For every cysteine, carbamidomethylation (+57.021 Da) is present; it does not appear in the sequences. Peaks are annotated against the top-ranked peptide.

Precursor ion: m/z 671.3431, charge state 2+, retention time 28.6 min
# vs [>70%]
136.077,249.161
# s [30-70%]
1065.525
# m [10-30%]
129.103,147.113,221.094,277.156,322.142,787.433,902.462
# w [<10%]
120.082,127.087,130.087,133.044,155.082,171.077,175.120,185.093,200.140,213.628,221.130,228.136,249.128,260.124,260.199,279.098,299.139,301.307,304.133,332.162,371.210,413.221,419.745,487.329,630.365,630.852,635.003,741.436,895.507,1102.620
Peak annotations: 147.113 is y1 | 260.199 is y2 | 487.329 is y4 | 787.433 is y7 | 902.462 is y8 | 1065.525 is y9 | 277.156 is b2 | 129.103 is y1-H2O | 130.087 is y1-NH3 | 249.161 is a2 | 200.140 is int(NI-CO) | 228.136 is int(NI) | 279.098 is int(YD) | 136.077 is imm(Y)
Interpretation: LYYDDGQNIIK - 0.99
PTMs: none
Matched intensity: 68%
Bonds covered: 6 of 10
Residues whose order the peaks leave open: L1-Y2, D5-Q7, N8-I9

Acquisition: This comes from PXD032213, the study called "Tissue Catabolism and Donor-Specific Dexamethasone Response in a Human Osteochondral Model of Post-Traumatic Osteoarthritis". Species sampled: Homo sapiens. Experimental condition: material: explant culture medium; clinical group: normal (Collins grade 0-1); treatment: mechanical injury + TNF-alpha/IL-6/sIL-6R; dose: 60% strain impact; 25 ng/mL TNF-alpha + 50 ng/mL IL-6 + 250 ng/mL sIL-6R; time: pooled medium days 3-21; medium: low-glucose phenol red-free DMEM. Proteolytic enzyme: trypsin. Recorded with HCD fragmentation (instrument: Q Exactive HF-X).